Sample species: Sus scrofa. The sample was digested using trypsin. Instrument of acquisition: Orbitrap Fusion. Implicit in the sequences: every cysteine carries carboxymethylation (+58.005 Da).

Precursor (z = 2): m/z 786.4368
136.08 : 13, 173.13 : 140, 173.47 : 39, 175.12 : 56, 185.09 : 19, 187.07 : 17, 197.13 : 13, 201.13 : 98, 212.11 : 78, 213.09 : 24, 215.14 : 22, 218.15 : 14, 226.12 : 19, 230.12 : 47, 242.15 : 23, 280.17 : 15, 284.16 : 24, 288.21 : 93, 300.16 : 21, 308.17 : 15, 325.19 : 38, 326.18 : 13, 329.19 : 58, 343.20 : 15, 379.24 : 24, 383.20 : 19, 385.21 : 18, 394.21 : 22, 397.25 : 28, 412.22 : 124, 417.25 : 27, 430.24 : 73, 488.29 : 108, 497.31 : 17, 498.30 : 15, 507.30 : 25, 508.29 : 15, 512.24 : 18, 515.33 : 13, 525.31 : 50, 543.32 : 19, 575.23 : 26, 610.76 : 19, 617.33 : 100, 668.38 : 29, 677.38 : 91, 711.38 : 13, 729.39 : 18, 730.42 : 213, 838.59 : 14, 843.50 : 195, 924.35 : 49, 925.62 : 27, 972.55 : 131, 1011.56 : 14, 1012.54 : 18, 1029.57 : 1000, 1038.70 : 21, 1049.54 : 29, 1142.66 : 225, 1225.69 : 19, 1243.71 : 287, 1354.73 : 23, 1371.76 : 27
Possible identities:
- SLQTLGEIIEAELR | 99%
Elemental formula: C68H118N18O24 | Calculated mass: 1570.8566 Da | Precursor mass error: +1.5 ppm | Matched intensity: 85% | Bonds covered: 12 of 13 | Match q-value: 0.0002 | Residues whose order the peaks leave open: S1-L2
Peak identities:
mz,ion
173.13,a2
175.12,y1
187.07,internal GE
197.13,internal TL-H2O
201.13,b2
212.11,internal QT-H2O
215.14,internal TL
230.12,internal QT
242.15,internal LQ
288.21,y2
300.16,internal LGE
325.19,internal LQT-H2O
329.19,b3
343.20,internal LQT
412.22,b4-H2O
417.25,y3
430.24,b4
488.29,y4
515.33,a5
525.31,b5-H2O
543.32,b5
617.33,y5
677.38,y12-H2O++
711.38,b7-H2O
729.39,b7
730.42,y6
843.50,y7
972.55,y8
1011.56,y9-H2O
1012.54,y9-NH3
1029.57,y9
1142.66,y10
1225.69,y11-H2O
1243.71,y11
1354.73,y12-NH3
1371.76,y12